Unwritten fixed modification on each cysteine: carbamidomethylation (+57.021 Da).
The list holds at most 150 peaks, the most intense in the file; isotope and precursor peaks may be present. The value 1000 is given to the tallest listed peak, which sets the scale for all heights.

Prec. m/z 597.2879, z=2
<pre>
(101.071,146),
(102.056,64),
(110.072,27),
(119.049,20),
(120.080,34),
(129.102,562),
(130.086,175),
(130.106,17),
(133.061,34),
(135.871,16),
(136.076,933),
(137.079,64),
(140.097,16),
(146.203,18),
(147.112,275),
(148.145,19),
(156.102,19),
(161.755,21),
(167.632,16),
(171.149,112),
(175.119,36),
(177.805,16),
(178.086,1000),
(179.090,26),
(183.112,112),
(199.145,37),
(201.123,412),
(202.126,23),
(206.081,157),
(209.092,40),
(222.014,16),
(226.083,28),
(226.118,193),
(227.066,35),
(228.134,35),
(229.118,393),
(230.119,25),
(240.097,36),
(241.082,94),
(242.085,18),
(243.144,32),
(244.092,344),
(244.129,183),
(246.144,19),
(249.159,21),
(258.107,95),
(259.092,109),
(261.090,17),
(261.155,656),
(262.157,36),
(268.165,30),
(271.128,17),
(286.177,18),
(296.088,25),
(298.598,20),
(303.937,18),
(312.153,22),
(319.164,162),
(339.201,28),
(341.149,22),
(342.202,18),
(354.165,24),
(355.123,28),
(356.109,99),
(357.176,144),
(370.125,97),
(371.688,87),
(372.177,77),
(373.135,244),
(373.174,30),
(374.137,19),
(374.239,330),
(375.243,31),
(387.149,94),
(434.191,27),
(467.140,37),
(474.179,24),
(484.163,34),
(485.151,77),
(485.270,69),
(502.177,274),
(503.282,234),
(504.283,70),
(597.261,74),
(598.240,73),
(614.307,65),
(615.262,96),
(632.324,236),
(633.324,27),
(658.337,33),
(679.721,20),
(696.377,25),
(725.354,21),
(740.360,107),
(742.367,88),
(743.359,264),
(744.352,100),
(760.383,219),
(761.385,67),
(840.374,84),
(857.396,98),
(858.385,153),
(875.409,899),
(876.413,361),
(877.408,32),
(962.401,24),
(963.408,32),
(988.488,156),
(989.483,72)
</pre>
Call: [+42.0106]-YIDQEELNK
Chance of being right: 0.99
Modifications: acetylation on the N-terminus; Monoisotopic mass: 1192.5612 Da; Precursor error: +0.1 ppm; Intensity explained: 82%; Observed mass: 1192.561 Da
Peaks accounted for: y1 (147.112), y2 (261.155), y3 (374.239), y4 (503.282), y5 (632.324), y6 (760.383), y7 (875.409), y8 (988.488), b1 (206.081), b2 (319.164), b3 (434.191), y1-H2O (129.102), y1-NH3 (130.086), y2-H2O (243.144), y2-NH3 (244.129), y4-H2O (485.270), y5-H2O (614.307), y6-H2O (742.367), y6-NH3 (743.359), y6-H2O++ (371.688), y6-NH3++ (372.177), y7-H2O (857.396), y7-NH3 (858.385), a1 (178.086), ID-CO internal (201.123), LN internal (228.134), ID internal (229.118), QE-H2O internal (240.097), EE-H2O internal (241.082), DQ internal (244.092), QE internal (258.107), EE internal (259.092), DQE-H2O internal (355.123), IDQ internal (357.176), DQE internal (373.135), QEE internal (387.149), DQEE internal (502.177), imm Q (101.071), imm E (102.056), imm Y (136.076), y1-H2O isotope (130.106), imm Y isotope (137.079), a1 isotope (179.090), ID-CO internal isotope (202.126), ID internal isotope (230.119), EE-H2O internal isotope (242.085), y2 isotope (262.157), DQE internal isotope (374.137), y3 isotope (375.243), y4 isotope (504.283), y5 isotope (633.324), y6 isotope (761.385), y7 isotope (876.413), y8 isotope (989.483)

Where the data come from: The sample material stems from Homo sapiens. Experimental condition: run type: fraction series; material: post-mortem brain tissue; clinical group: dementia; fraction: ERLIC fraction 16. Digestion protease: trypsin. For these spectra the fragmentation method was HCD.